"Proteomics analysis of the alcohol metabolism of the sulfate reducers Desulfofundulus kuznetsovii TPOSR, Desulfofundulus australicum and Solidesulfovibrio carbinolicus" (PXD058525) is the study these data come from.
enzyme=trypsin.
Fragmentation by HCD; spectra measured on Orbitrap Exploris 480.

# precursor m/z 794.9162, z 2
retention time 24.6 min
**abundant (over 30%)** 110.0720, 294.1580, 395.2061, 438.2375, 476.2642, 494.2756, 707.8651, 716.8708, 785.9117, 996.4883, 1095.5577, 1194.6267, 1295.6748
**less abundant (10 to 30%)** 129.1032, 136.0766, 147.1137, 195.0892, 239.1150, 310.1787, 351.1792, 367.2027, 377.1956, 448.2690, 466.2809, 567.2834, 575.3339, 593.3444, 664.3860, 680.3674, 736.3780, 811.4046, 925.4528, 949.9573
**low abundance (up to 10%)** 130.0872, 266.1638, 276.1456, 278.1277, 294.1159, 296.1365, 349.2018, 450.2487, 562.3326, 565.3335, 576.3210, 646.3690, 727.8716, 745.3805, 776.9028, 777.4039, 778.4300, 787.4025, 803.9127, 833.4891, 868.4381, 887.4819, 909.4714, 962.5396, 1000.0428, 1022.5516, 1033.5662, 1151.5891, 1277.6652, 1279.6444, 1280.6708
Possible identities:
1) VGHTVVANMLEAGYK (confidence 99%)
Formula: C70H113N19O21S; Intensity explained: 90%; Bond coverage: 14 of 14; Protein match: Acyl-CoA synthetase (C3Y92_09500, A0A4P6HLJ4); Residues: 28-42; Measured neutral mass: 1587.818 Da
Fragment annotation: [(147.11, "y(1)+"), (310.18, "y(2)+"), (367.20, "y(3)+"), (438.24, "y(4)+"), (567.28, "y(5)+"), (680.37, "y(6)+"), (811.40, "y(7)+"), (925.45, "y(8)+"), (996.49, "y(9)+"), (1095.56, "y(10)+"), (1194.63, "y(11)+"), (1295.67, "y(12)+"), (716.87, "y(13)++"), (745.38, "y(14)++"), (294.16, "b(3)+"), (395.21, "b(4)+"), (494.28, "b(5)+"), (593.34, "b(6)+"), (664.39, "b(7)+"), (778.43, "b(8)+"), (909.47, "b(9)+"), (1022.55, "b(10)+"), (1151.59, "b(11)+"), (1279.64, "b(13)+"), (130.09, "y(1)-NH3+"), (1277.67, "y(12)-H2O+"), (707.87, "y(13)-H2O++"), (736.38, "y(14)-H2O++"), (276.15, "b(3)-H2O+"), (377.20, "b(4)-H2O+"), (476.26, "b(5)-H2O+"), (575.33, "b(6)-H2O+"), (646.37, "b(7)-H2O+"), (129.10, "a(2)+"), (266.16, "a(3)+"), (466.28, "a(5)+"), (785.91, "parent-H2O++"), (195.09, "internal-GH"), (239.12, "internal-HT"), (278.13, "internal-GHT-H2O"), (296.14, "internal-GHT"), (110.07, "imm H"), (136.08, "imm Y")]